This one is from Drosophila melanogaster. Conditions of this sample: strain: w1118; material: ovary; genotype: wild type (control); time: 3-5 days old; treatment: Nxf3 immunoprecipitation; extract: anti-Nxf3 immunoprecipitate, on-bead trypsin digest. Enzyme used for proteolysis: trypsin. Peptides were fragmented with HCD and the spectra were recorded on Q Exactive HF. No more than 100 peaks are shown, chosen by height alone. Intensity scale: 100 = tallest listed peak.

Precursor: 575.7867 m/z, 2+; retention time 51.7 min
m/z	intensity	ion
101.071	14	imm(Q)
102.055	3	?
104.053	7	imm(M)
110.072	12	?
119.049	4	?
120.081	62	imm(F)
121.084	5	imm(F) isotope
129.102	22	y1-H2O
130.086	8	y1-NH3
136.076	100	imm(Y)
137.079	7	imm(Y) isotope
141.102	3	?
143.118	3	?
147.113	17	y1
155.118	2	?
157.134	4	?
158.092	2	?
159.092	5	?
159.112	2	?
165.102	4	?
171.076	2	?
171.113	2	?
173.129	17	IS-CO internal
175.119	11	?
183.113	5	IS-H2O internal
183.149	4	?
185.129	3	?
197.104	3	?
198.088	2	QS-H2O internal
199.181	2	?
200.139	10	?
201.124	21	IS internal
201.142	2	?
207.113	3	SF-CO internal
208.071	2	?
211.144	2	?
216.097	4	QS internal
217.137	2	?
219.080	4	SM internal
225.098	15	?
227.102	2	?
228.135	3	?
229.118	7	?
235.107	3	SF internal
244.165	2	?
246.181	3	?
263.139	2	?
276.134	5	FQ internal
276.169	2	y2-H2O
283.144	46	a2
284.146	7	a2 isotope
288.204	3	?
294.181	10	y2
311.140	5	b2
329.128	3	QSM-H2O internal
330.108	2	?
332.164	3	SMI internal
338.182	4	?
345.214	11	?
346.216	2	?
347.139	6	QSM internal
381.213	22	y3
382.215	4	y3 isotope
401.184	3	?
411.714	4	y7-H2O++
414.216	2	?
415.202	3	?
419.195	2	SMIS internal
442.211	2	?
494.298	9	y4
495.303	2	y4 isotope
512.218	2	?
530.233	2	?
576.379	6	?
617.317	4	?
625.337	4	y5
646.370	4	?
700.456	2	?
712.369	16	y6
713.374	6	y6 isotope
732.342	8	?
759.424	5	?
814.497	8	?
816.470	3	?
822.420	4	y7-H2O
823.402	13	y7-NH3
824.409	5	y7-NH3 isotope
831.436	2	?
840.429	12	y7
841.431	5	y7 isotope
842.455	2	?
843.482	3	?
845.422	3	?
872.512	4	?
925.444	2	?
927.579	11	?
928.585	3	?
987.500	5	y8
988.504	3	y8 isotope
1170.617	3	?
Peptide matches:
* YFQSMISFK | 99%
Explained intensity: 68% | Protein: Bifunctional lysine-specific demethylase and histidyl-hydroxylase NO66 (NO66, Q7K4H4) | Location: 248-256 | Organism: Drosophila melanogaster